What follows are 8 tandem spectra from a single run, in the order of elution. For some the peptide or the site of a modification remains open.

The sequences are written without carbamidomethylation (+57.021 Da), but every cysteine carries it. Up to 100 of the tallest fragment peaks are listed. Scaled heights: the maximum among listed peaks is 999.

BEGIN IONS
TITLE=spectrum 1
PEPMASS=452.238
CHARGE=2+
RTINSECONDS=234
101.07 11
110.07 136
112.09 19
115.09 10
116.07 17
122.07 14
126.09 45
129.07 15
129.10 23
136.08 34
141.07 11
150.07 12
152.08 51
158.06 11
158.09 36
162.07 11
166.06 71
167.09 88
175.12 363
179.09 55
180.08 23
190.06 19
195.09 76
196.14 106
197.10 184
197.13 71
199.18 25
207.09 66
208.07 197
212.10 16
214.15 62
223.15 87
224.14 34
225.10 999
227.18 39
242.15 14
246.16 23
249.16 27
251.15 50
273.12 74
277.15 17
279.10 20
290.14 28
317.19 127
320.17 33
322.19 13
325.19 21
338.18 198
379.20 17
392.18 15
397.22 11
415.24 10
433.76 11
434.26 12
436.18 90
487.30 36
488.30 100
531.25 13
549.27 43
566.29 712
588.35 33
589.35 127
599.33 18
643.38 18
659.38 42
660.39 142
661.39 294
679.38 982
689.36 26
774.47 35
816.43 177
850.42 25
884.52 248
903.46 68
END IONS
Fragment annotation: y1 +R at 175.12 | y2 +D at 290.14 | y4 +LY at 566.29 | y5 +I at 679.38 | y6 +H at 816.43 | b2 +SH at 225.10 | b3 +I at 338.18 | y1-NH3 at 158.09 | y2-NH3 at 273.12 | y3-NH3 at 436.18 | y4-NH3 at 549.27 | b2-H2O at 207.09 | b3-H2O at 320.17 | a2 at 197.10 | prec at 903.46 | internal IL-CO at 199.18 | internal HI-CO at 223.15 | internal IL at 227.18 | internal LY-CO at 249.16 | internal HI at 251.15 | internal LY at 277.15 | internal YD at 279.10 | internal LYD at 392.18 | immonium H at 110.07 | immonium R-NH3 at 112.09 | immonium Y at 136.08
Peptide candidates: {"SHILYDR": "70%", "none of these": "30%"}

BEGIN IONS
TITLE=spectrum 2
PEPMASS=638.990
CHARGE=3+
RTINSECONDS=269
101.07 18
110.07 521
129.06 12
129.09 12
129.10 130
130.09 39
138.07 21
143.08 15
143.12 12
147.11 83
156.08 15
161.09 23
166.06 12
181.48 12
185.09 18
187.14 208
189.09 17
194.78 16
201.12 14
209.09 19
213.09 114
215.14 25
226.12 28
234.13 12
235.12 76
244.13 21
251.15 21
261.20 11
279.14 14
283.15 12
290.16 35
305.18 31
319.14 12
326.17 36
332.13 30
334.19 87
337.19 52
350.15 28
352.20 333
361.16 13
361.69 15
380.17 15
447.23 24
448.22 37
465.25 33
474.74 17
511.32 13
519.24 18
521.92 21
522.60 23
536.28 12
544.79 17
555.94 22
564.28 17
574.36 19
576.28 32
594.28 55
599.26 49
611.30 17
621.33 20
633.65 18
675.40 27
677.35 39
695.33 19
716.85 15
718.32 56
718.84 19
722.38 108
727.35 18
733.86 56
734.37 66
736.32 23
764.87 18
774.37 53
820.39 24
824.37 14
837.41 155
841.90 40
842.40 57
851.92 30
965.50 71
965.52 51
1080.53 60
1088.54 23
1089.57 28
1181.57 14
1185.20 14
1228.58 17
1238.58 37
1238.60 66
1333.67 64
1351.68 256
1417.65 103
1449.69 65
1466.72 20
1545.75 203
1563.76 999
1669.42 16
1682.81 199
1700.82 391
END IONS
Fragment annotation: none made
Peptide candidates: not identified

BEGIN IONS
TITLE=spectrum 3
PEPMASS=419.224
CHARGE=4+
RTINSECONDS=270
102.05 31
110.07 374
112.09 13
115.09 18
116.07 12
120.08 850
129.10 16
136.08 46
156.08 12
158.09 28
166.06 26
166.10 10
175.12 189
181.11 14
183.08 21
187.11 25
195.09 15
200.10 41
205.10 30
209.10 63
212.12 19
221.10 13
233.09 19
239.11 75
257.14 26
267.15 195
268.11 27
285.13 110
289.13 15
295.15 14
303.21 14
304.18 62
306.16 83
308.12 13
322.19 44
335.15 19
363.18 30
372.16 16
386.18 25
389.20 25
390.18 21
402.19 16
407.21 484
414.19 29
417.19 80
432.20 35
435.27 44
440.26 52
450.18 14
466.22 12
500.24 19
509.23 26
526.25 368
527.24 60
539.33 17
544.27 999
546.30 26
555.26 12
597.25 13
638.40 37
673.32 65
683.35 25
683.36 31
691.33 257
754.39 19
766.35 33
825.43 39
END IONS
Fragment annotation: none made
Peptide candidates: unknown

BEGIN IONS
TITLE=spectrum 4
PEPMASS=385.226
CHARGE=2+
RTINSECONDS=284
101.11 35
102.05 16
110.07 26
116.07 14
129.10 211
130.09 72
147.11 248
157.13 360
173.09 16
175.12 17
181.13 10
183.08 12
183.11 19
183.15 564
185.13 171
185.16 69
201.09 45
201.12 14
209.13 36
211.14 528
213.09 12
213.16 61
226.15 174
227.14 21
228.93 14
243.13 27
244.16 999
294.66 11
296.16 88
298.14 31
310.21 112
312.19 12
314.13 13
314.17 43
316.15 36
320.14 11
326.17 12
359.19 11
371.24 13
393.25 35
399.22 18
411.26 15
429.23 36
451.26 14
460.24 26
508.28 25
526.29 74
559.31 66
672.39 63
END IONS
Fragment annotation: y1 +K at 147.11 | y2 +P at 244.16 | y3 +D at 359.19 | y4 +T at 460.24 | y5 +V at 559.31 | y6 +L at 672.39 | b2 +PL at 211.14 | b3 +V at 310.21 | b4 +T at 411.26 | b5 +D at 526.29 | y1-H2O at 129.10 | y1-NH3 at 130.09 | y2-H2O at 226.15 | y2-NH3 at 227.14 | b4-H2O at 393.25 | b5-H2O at 508.28 | a2 at 183.15 | internal VT-H2O at 183.11 | internal LV-CO at 185.16 | internal VT at 201.12 | internal DP at 213.09 | internal LV at 213.16 | internal VTD-H2O at 298.14 | internal TDP at 314.13 | internal VTD at 316.15 | internal LVTD at 429.23 | immonium K at 101.11
Peptide candidates: {"PLVTDPK": "90%"}
Elemental formula: C35H60N8O11 | Calculated monoisotopic mass: 768.4382 Da

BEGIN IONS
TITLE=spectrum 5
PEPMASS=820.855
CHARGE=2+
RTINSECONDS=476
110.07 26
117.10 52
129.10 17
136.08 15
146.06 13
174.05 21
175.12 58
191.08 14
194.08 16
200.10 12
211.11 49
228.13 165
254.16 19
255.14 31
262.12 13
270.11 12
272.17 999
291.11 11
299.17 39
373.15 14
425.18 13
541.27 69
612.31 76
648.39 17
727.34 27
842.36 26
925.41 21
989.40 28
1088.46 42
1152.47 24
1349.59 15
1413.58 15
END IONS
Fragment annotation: none made
Peptide candidates: none found

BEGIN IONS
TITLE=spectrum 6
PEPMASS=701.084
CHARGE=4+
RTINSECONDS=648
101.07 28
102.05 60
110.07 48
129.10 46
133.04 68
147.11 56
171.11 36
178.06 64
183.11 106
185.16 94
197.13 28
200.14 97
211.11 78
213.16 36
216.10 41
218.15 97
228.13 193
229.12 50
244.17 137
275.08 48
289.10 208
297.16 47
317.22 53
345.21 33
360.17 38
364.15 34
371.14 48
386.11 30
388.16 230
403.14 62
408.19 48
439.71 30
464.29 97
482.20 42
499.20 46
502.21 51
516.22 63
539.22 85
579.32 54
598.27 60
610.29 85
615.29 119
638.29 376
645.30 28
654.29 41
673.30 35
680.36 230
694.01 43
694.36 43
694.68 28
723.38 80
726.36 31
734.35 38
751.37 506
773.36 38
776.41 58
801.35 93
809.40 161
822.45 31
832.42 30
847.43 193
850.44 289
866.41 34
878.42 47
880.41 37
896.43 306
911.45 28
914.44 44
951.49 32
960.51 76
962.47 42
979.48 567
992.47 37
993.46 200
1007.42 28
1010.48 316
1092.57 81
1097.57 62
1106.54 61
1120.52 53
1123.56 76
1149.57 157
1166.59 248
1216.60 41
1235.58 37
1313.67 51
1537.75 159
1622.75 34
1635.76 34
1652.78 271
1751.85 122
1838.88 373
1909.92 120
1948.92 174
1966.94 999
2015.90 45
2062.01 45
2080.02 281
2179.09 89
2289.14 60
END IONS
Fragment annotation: none made
Peptide candidates: none found

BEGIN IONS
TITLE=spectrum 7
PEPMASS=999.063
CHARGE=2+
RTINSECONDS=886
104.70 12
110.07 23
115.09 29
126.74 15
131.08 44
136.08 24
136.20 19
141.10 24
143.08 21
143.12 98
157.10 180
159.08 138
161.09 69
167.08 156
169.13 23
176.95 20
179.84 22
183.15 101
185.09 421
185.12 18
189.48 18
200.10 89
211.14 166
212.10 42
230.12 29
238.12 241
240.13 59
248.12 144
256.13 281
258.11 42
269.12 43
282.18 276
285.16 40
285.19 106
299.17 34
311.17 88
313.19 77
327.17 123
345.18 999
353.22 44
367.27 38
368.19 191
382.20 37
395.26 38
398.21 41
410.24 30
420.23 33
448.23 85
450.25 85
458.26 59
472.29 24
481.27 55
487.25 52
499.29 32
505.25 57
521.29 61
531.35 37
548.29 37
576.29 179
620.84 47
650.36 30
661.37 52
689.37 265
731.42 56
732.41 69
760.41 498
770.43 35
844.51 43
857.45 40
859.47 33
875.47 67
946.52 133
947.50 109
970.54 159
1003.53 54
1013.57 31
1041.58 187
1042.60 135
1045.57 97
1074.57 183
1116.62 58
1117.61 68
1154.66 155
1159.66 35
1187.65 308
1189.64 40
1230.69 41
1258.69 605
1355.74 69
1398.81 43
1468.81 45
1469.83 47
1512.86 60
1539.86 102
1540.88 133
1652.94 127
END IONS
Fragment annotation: none made
Peptide candidates: none found

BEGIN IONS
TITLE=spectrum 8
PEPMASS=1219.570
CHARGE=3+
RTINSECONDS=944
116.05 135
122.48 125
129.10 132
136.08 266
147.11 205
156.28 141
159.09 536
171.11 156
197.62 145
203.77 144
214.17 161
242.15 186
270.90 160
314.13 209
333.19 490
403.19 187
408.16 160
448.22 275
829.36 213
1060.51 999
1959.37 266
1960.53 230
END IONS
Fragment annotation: none made
Peptide candidates: not identified

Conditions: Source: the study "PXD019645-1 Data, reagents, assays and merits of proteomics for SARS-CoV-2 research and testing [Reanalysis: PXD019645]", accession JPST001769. The protease used was trypsin. Instrument for these spectra: Orbitrap Fusion Lumos.